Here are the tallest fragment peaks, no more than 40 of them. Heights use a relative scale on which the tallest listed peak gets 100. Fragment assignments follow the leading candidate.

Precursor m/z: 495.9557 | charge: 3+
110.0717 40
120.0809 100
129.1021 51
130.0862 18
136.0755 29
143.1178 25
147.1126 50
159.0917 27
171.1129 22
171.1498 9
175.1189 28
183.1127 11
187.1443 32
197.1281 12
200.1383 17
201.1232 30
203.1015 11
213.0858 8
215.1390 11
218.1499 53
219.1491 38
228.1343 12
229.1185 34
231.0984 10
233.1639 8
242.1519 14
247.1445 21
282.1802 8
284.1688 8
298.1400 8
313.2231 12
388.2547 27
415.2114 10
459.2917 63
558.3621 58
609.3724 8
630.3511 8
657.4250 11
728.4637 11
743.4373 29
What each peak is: y1 +K at 147.1126, y2 +A at 218.1499, y4 +GI at 388.2547, y5 +A at 459.2917, y6 +V at 558.3621, y7 +V at 657.4250, y8 +A at 728.4637, b2 +LD at 229.1185, y1-H2O at 129.1021, y1-NH3 at 130.0862, y2-H2O at 200.1383, y3-H2O at 313.2231, a2 at 201.1232, internal-VAG at 228.1343, internal-AGI at 242.1519
Candidate sequences:
* LDLSVTEAVVAGIAK (very high, 99%)
Monoisotopic mass: 1484.8450 Da | Mass error: +0.2 ppm | Share of listed intensity explained: 47% | Bonds covered: 8 of 14 | Taxon: Homo sapiens | Neutral mass: 1484.845 Da

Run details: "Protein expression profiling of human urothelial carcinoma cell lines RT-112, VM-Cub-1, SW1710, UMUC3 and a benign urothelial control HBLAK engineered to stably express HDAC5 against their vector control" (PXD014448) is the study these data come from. The sample material stems from Homo sapiens. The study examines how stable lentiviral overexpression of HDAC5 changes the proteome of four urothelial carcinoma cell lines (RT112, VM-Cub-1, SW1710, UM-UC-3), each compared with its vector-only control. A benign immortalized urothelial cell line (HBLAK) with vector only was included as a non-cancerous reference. Experimental condition: strain: RT-112; material: cultured cells; genotype: empty vector control; health: urothelial carcinoma; medium: DMEM GlutaMAX with 10% fetal calf serum. Digest: trypsin. Instrument: Q Exactive; fragmentation: HCD.